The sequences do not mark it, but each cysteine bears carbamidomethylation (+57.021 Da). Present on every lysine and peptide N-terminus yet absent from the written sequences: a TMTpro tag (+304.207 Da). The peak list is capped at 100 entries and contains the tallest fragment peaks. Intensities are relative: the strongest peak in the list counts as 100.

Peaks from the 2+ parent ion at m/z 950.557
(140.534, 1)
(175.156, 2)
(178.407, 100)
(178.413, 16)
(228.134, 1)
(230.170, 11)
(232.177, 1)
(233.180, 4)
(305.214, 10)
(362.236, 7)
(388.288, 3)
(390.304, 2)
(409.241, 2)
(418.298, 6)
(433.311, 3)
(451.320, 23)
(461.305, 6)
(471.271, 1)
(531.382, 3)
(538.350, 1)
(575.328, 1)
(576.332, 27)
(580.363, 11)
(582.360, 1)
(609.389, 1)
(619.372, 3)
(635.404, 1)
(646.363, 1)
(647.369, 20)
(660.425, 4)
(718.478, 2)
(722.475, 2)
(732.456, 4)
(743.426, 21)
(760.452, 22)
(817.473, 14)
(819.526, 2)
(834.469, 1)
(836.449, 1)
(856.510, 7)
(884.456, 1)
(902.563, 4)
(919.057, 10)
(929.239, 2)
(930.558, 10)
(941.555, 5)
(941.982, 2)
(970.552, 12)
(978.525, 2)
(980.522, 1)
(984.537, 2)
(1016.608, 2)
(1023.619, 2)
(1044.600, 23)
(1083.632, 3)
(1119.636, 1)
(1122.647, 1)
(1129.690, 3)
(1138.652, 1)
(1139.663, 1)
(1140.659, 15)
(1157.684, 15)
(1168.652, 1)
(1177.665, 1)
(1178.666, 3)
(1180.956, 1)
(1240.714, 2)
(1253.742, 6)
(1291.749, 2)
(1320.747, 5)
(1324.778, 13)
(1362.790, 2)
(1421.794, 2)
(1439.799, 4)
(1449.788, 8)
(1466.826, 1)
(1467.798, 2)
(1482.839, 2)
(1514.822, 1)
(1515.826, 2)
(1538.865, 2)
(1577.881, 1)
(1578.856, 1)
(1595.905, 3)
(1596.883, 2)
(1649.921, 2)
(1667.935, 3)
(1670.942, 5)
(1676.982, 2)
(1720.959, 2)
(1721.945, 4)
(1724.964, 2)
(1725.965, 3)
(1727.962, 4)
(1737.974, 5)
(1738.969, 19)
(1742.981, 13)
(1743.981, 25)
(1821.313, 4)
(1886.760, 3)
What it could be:
1. GVDALGLNIYEK - 99%
Molecular formula: C74[13C]14H144N16[15N]4O25; Theoretical neutral mass: 1899.0963 Da; Matched intensity: 49%; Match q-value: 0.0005; Protein match: Ezrin (EZR, P15311); Location: 219-230; Measured neutral mass: 1899.099 Da
Peak labels: 228.134 is internal LN | 305.214 is intact tag | 362.236 is b1 | 433.311 is a2 | 451.320 is y1 | 461.305 is b2 | 576.332 is b3 | 580.363 is y2 | 619.372 is a4 | 647.369 is b4 | 732.456 is a5 | 743.426 is y3 | 760.452 is b5 | 817.473 is b6 | 856.510 is y4 | 902.563 is a7 | 930.558 is b7 | 941.555 is parent-H2O^2 | 970.552 is y5 | 1016.608 is a8 | 1044.600 is b8 | 1083.632 is y6 | 1122.647 is y7-H2O | 1129.690 is a9 | 1140.659 is y7 | 1157.684 is b9 | 1253.742 is y8 | 1320.747 is b10 | 1324.778 is y9 | 1421.794 is y10-H2O | 1439.799 is y10 | 1449.788 is b11 | 1538.865 is y11

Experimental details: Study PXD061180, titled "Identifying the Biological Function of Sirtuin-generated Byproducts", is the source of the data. Sample: Homo sapiens. Recorded for this sample: strain: HCT116; material: cell lysate; extract: soluble fraction after 48-58 °C heat gradient; multiplexed treatments: water control, O-acetyl-ADP-ribose, ADP-ribose, nicotinamide, NAD, AMP (1 mM each). Proteins were digested with trypsin. Fragment spectra were generated by HCD and measured on Orbitrap Fusion Lumos.